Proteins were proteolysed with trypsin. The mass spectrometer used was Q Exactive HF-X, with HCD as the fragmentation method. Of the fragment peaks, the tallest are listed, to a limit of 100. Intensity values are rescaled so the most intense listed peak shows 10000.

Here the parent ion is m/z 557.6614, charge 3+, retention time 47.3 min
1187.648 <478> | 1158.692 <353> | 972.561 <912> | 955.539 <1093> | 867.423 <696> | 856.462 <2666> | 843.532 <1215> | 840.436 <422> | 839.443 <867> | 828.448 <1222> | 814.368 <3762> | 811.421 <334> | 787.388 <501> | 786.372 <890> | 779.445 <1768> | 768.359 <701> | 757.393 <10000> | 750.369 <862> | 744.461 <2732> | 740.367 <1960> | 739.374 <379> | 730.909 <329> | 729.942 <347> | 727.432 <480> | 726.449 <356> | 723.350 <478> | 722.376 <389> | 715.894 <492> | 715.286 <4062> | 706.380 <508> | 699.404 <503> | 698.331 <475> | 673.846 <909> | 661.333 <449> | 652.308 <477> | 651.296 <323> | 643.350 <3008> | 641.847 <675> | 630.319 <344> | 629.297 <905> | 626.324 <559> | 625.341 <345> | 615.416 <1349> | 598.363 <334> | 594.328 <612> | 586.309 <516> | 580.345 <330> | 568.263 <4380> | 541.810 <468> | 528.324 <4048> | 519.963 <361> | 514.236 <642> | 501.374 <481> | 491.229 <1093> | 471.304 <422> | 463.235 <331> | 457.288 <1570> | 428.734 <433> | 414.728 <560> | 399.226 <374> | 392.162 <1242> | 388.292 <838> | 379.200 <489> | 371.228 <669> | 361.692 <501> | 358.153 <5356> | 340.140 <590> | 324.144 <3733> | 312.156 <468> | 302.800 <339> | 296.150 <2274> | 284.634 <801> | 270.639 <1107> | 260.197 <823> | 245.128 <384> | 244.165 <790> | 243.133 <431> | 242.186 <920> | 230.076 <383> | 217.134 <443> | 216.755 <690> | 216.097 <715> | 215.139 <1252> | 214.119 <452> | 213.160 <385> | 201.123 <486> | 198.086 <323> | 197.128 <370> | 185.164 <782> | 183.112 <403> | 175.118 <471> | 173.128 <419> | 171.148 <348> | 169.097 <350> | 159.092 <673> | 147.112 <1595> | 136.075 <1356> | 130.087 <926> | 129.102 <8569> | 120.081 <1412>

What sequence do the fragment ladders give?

From precursor m/z 557.6614 and charge 3+, the neutral mass comes to 1669.962 Da.

Start at 19.018 (water plus a proton) and follow the y series from the C-terminus:
y1 147.112: +128.094 = K
y2 260.197: +113.085 = L/I
y3 388.292: +128.095 = K
y4 501.374: +113.082 = L/I
y5 615.416: +114.042 = N
y6 744.461: +129.045 = E
y7 843.532: +99.071 = V
y8 972.561: +129.029 = E
y10 1187.648: +215.087 = a mass that would fit N + T, or Q + S
Delta (MH+ - last y): 483.32 = an unresolved gap

Here is the b series, read from the N-terminus and starting from a proton (1.007):
b2 242.186: +241.179 = a mass that would fit K + L/I
b3 371.228: +129.042 = E
b? 699.404: +328.176 = an unresolved gap
b? 828.448: +129.044 = E

Joining the ladders at b 371.228 and y 1187.648: 113.10 = L/I

So far the sequence reads [gap 241.179]EL[gap 215.087]EVENLKLK, with masses in place of the unread parts. Leu and Ile weigh the same, so both are written L.

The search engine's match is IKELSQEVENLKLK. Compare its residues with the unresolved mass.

The gap of 241.179 is IK, calculated 241.179.
The gap of 215.087 is SQ, calculated 215.091.
The whole peptide comes to 1669.961 Da, against 1669.962 measured.

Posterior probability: 0.99
Fragment ions:
y1-H2O: 129.102
y1-NH3: 130.087
y1: 147.112
b2: 242.186
y2: 260.197
b3: 371.228
y3: 388.292
b7 2+: 414.728
y4: 501.374
y13 3+: 519.963
y9-H2O 2+: 541.810
y10 2+: 594.328
y5: 615.416
b6: 699.404
b12 2+: 706.380
y6-H2O: 726.449
y6-NH3: 727.432
y6: 744.461
y13 2+: 779.445
b7-NH3: 811.421
b7: 828.448
y7: 843.532
y8-NH3: 955.539
y8: 972.561
y10: 1187.648
Probably co-isolated: HWPFM(ox)VVNDAGRPK (3+, m/z 557.28): y2 244.165, b2 324.144, y4 457.288, y5 528.324, b4 568.263, y6 643.350, y7 757.393, b6 814.368, y8 856.462